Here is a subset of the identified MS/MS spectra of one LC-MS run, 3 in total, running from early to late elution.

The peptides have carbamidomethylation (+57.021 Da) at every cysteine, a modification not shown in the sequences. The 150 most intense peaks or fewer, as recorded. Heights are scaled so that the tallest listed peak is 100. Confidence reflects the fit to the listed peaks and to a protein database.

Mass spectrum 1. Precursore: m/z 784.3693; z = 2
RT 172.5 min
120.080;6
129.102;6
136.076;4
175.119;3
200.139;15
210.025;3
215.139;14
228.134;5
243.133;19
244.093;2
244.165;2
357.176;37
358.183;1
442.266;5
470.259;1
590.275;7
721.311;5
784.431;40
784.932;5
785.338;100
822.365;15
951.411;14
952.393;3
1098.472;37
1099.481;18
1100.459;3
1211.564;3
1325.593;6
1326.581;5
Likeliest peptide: LENIFETMGQEEK, very strong
Annotation:
590.275,y5
721.311,y6
822.365,y7
951.411,y8
1098.472,y9
1211.564,y10
1325.593,y11
243.133,b2
357.176,b3
470.259,b4
129.102,y1-H2O
215.139,a2
442.266,a4
200.139,NI-CO internal
228.134,NI internal
244.093,EN internal
120.080,immonium F
1099.481,y9 iso1

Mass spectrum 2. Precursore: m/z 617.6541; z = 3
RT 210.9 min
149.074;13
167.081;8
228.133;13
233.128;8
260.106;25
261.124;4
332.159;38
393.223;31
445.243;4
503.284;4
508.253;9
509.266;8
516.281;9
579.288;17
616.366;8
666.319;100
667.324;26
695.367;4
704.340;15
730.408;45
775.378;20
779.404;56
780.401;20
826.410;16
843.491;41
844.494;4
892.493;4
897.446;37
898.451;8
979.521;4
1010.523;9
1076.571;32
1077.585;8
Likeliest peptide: MQPYAIAPSILSADFAR, very strong
Annotation:
393.223,y3
508.253,y4
579.288,y5
666.319,y6
779.404,y7
892.493,y8
979.521,y9
1076.571,y10
260.106,b2
704.340,b6
775.378,b7
233.128,PY-CO internal
261.124,PY internal
332.159,PYA internal
445.243,PYAI internal
516.281,PYAIA internal
667.324,y6 iso1
780.401,y7 iso1

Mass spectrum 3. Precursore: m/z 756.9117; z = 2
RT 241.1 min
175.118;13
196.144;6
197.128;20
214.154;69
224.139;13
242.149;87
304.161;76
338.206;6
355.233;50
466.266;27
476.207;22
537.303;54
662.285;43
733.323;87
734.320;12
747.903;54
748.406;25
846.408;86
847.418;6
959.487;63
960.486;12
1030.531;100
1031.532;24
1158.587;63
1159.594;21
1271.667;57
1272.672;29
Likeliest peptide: QLLQALLAWGDER, very strong
Annotation:
175.118,y1
304.161,y2
476.207,y4
662.285,y5
733.323,y6
846.408,y7
959.487,y8
1030.531,y9
1158.587,y10
1271.667,y11
242.149,b2
355.233,b3
224.139,b2-H2O
338.206,b3-NH3
466.266,b4-NH3
537.303,b5-NH3
214.154,a2
747.903,precursor-H2O++
734.320,y6 iso1
748.406,precursor-H2O++ iso1
847.418,y7 iso1
960.486,y8 iso1
1031.532,y9 iso1
1159.594,y10 iso1
1272.672,y11 iso1

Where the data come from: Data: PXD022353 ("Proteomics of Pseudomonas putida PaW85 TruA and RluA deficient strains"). The biological source of the sample is Pseudomonas putida KT2440. Sample conditions: strain: PaW85 (KT2440 isogenic); material: whole cells; genotype: truA deletion; medium: M9 glucose + casamino acids; time: mid-log phase. The digest was prepared with trypsin. The peptides were measured on LTQ Orbitrap XL.